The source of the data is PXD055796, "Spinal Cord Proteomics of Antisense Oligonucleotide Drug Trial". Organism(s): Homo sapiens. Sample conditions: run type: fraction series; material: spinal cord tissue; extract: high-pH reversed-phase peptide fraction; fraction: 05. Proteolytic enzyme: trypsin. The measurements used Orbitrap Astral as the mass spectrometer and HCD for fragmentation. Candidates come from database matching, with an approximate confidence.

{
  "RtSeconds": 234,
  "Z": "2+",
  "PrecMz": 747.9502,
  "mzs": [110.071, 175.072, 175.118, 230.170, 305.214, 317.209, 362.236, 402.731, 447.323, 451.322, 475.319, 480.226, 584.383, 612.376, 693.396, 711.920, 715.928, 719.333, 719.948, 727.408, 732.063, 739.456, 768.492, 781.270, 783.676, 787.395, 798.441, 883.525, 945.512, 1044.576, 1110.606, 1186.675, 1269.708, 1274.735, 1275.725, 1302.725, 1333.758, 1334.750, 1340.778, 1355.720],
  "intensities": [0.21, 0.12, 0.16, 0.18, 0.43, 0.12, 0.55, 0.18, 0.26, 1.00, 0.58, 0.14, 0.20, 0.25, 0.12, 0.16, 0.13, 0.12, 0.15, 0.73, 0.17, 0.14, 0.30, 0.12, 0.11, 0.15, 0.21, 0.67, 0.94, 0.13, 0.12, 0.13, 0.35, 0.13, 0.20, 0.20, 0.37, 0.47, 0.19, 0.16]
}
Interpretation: (tmtpro)-GIHDAFVK(tmtpro) (high)
Modifications: a TMTpro tag on the N-terminus and a TMTpro tag on K8; Formula: C57[13C]14H113N13[15N]4O17; Monoisotopic mass: 1493.8851 Da; Backbone bonds with an ion: 7 of 7; Source protein: Succinate-semialdehyde dehydrogenase, mitochondrial (ALDH5A1, P51649); Organism: Homo sapiens; Order taken from the database: none
Ion assignments: {"H immonium": 110.071, "cleaved tag": 305.214, "b(1)": 362.236, "a(2)": 447.323, "y(1)": 451.322, "b(2)": 475.319, "a(3)": 584.383, "b(3)": 612.376, "b(4)": 727.408, "y(4)": 768.492, "b(5)": 798.441, "y(5)": 883.525, "b(6)": 945.512, "b(7)": 1044.576}